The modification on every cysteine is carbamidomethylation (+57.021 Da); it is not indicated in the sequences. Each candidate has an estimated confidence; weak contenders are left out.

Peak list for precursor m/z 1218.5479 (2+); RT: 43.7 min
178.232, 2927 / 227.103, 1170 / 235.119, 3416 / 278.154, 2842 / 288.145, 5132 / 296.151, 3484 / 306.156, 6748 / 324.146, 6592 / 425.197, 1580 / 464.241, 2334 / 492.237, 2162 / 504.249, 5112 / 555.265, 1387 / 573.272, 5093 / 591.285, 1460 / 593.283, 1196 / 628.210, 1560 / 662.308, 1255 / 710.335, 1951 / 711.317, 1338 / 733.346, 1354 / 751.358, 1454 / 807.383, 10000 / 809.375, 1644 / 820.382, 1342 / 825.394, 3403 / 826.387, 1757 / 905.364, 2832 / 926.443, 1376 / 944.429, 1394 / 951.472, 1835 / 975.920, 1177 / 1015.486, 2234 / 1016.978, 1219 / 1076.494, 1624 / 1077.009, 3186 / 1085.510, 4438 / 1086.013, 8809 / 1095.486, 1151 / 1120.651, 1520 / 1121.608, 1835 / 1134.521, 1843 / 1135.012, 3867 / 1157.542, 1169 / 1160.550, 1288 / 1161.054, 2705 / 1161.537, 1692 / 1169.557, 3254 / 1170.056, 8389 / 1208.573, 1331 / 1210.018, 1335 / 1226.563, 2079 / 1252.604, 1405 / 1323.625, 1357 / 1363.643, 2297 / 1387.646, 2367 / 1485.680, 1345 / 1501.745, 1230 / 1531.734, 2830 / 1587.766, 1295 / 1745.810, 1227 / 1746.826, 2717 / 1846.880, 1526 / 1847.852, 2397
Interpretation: APHWTSASLTEAAAHPHS[+79.9663]PEMK, near certain
Modifications: phosphorylation on S18
Formula: C103H155N30O35PS
Theoretical neutral mass: 2435.0729 Da
Organism: Mus musculus
Order not fixed by the main ion series: A1-H3, S6-A7, S8-L9, T10-E11, A14-H15, P16-S18, P19-E20, M21-K22
Marked peaks: 227.103 int. PE, 235.119 int. PH, 278.154 y2+, 288.145 b3-H2O+, 296.151 int. HW-CO, 306.156 b3+, 324.146 int. HW, 425.197 int. HWT, 464.241 a4+, 492.237 b4+, 504.249 y4+, 573.272 y5-H3PO4+, 591.285 b11++, 593.283 b5+, 628.210 int. PHS[+79.9663]PE, 710.335 y6-H3PO4+, 733.346 b7-H2O+, 751.358 b7+, 807.383 y7-H3PO4+, 820.382 b8-H2O+, 905.364 y7+, 951.472 b9+, 1015.486 y9-H3PO4+, 1016.978 y19-H3PO4++, 1085.510 y20-H3PO4++, 1086.013 y20-H3PO4++ 13C, 1157.542 y11-H3PO4+, 1169.557 precursor-H3PO4++, 1170.056 precursor-H3PO4++ 13C, 1210.018 precursor-NH3++, 1252.604 b12+, 1323.625 b13+, 1387.646 y13-H3PO4+, 1531.734 b15+, 1587.766 y15-H3PO4+, 1745.810 y17-H3PO4+, 1846.880 y18-H3PO4+

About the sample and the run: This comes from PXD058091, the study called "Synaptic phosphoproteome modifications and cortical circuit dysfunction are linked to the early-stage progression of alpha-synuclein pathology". The sample was prepared from Mus musculus. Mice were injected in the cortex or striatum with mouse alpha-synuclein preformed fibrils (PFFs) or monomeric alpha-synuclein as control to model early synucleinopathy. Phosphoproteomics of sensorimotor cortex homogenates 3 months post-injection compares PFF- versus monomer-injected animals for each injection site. Sample details: strain: C57; material: sensorimotor cortex homogenate; treatment: monomeric alpha-synuclein (control); time: 3 months post-injection; extract: phosphopeptide enrichment (PolyMAC). Proteins were proteolysed with trypsin. Which instrument and fragmentation? Orbitrap Fusion Lumos and HCD.